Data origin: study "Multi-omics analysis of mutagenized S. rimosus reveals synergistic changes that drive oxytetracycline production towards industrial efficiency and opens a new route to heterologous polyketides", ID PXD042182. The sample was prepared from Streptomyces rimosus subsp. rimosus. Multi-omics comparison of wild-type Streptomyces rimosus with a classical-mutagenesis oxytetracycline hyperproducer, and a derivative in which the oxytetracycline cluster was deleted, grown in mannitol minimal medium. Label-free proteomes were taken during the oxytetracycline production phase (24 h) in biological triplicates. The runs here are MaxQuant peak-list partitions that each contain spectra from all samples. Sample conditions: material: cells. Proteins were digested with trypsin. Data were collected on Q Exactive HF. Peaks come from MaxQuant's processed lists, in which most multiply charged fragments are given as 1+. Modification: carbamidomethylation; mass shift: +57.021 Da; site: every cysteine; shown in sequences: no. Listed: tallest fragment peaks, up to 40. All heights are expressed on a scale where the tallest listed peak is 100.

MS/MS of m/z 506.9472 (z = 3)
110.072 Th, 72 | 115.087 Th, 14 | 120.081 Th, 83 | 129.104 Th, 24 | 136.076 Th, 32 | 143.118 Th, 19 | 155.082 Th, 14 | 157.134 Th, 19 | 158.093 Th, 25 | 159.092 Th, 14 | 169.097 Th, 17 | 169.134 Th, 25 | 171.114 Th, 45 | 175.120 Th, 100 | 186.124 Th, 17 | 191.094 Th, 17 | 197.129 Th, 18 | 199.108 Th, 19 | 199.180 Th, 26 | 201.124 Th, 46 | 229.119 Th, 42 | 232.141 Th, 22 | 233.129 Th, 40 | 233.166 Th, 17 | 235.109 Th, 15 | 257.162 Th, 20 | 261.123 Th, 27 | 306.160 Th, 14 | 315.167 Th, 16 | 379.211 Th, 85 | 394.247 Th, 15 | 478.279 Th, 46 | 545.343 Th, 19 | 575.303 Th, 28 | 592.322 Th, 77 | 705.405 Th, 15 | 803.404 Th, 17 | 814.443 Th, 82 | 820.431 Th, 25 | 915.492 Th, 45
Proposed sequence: LGTNSLLDINVFGR
Assignment confidence: 99%
Close rivals: none found
PTMs: none
Elemental formula: C67H111N19O21
Theoretical neutral mass: 1517.8202 Da
Share of listed intensity explained: 51%
Backbone bonds with an ion: 8 of 13
Source protein: Succinate dehydrogenase flavoprotein subunit (sdhA2, A0ABY3Z053)
Taxon: Streptomyces rimosus
Order not fixed by the main ion series: L1-G2, T3-L7
Fragment assignments: 175.120 y1, 379.211 y3, 120.081 immonium F, 592.322 y5, 478.279 y4, 201.124 int(SL), 171.114 b2, 229.119 int(LD), 820.431 y7, 158.093 y1-NH3, 232.141 y2, 143.118 a2, 803.404 y7-NH3, 315.167 int(NSL), 705.405 y6